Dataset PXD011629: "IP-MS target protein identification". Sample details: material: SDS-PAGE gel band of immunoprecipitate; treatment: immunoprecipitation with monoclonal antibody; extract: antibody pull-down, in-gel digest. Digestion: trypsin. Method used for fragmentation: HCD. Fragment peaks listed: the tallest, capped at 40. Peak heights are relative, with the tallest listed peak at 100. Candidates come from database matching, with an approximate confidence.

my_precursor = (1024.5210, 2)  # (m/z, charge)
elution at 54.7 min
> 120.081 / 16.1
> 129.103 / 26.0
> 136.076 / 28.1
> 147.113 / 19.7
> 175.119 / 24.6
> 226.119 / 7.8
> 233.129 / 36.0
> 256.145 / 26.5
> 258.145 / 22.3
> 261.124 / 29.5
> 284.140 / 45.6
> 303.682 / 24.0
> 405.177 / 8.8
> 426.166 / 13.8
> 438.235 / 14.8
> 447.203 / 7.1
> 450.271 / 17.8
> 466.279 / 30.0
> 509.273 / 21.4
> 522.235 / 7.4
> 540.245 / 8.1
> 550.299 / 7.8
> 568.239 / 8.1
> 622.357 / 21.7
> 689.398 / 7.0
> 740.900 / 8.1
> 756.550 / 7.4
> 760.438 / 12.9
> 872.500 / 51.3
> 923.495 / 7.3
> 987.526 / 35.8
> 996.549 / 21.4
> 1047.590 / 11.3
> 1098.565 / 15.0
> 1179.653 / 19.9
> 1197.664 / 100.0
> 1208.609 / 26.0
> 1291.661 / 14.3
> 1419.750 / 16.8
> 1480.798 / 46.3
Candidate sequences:
1) YGSPYPWPLN(+0.98)HILAYQK: 0.99
Error: +3.5 ppm; Explained intensity: 65%; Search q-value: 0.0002; Precursor neutral mass: 2047.027 Da; Residues the ladder does not order: Y1-P4, P6-W7, P8-L9, H11-I12, Y15-Q16
Interpreted peaks: 147.113: y1 +K | 438.235: y3 +YQ | 509.273: y4 +A | 622.357: y5 +L | 872.500: y7 +HI | 987.526: y8 +N(+0.98) | 1197.664: y10 +PL | 1480.798: y12 +PW | 740.900: y12^2+ | 405.177: b4 | 568.239: b5 +Y | 129.103: y1-H2O | 258.145: y2-NH3 | 540.245: a5 | 233.129: int PY-CO | 256.145: int PW-CO | 261.124: int PY | 284.140: int PW | 447.203: int YPW | 689.398: int PLN(+0.98)HIL | 136.076: imm(Y)